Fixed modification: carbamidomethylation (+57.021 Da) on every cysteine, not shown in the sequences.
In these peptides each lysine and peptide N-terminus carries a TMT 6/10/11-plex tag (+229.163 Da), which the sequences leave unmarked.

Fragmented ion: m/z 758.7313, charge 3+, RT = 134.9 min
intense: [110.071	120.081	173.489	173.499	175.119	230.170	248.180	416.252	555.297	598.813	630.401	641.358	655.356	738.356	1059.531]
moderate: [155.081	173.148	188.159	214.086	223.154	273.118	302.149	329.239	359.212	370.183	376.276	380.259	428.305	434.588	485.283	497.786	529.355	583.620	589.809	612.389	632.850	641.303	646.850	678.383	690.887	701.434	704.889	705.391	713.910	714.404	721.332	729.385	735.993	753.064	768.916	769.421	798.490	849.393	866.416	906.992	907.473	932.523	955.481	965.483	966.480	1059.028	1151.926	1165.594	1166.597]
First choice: EKDYDSLVQPGFFDR [99%]
Chemical formula: C98[13C]8H158N22[15N]2O31
Precursor mass error: -0.6 ppm
Neutral mass: 2273.172 Da
Peak identities: 175.119 y1; 641.303 y5; 738.356 y6; 866.416 y7; 965.483 y8; 1165.594 y10; 359.212 b1; 416.252 b3^2+; 497.786 b4^2+; 555.297 b5^2+; 598.813 b6^2+; 655.356 b7^2+; 704.889 b8^2+; 768.916 b9^2+; 273.118 y2-NH3; 721.332 y6-NH3; 849.393 y7-NH3; 589.809 b6-H2O^2+; 155.081 int. PG; 302.149 int. PGF; 120.081 Imm-F; 230.170 cleaved tag; 705.391 b8^2+ M+1; 966.480 y8 M+1; 1166.597 y10 M+1

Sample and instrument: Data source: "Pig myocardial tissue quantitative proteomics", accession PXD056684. The sample material stems from Sus scrofa domesticus. Sample details: strain: Large White; material: myocardial tissue. Digest: trypsin. Run on Orbitrap Fusion, fragmented with HCD.